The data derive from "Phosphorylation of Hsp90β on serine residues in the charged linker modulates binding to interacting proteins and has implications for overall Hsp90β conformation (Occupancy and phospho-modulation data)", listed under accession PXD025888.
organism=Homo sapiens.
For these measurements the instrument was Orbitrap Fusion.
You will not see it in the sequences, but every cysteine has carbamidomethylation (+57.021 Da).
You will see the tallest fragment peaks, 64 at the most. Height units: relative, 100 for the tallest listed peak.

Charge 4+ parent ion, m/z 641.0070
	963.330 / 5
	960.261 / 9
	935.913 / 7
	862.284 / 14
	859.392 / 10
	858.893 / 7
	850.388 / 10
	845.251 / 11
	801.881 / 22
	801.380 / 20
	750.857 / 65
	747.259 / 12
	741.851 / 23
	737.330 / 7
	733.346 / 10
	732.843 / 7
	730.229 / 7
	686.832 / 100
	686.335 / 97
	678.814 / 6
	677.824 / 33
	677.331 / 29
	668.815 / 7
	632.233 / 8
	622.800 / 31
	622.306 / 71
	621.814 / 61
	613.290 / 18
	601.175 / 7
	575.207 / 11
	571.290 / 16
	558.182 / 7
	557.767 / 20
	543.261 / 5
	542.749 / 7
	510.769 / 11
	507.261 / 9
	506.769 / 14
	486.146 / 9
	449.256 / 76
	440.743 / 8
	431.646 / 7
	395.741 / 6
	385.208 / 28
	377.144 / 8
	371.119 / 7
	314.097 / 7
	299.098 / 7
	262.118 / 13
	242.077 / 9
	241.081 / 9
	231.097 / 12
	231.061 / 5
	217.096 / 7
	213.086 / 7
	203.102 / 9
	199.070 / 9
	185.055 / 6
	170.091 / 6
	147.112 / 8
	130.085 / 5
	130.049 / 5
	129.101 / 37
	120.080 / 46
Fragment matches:
  147.11 y(1) +K
  449.26 y(6)^2+
  506.77 y(7)^2+ +D
  571.29 y(8)^2+ +E
  621.81 y(9)^2+ +T
  686.34 y(10)^2+ +E
  750.86 y(11)^2+ +E
  801.38 y(12)^2+ +T
  858.89 y(13)^2+ +D
  262.12 b(2) +FN
  377.14 b(3) +D
  960.26 b(8)
  129.10 y(1)-H2O
  130.09 y(1)-NH3
  440.74 y(6)-NH3^2+
  677.33 y(10)-H2O^2+
  677.82 y(10)-NH3^2+
  741.85 y(11)-H2O^2+
  850.39 y(13)-NH3^2+
  935.91 y(15)-H2O^2+
  575.21 b(5)-H3PO4
  632.23 b(6)-H3PO4
  747.26 b(7)-H3PO4
  862.28 b(8)-H3PO4
  963.33 b(9)-H3PO4
  203.10 int TE-CO
  213.09 int TE-H2O
  231.06 int DD
  231.10 int TE
  120.08 imm F
  622.31 y(9)^2+ M+1
  622.80 y(9)^2+ M+2
  686.83 y(10)^2+ M+1
  801.88 y(12)^2+ M+1
  859.39 y(13)^2+ M+1
Top hit: FNDS[Phospho]EGDDTEETEDYRQFRK
ID confidence: firm
Not ruled out: nothing close
Modifications: phosphorylation on S4
Elemental formula: C103H150N29O46P
Theoretical neutral mass: 2560.0027 Da
Organism: Homo sapiens
Precursor neutral mass: 2559.999 Da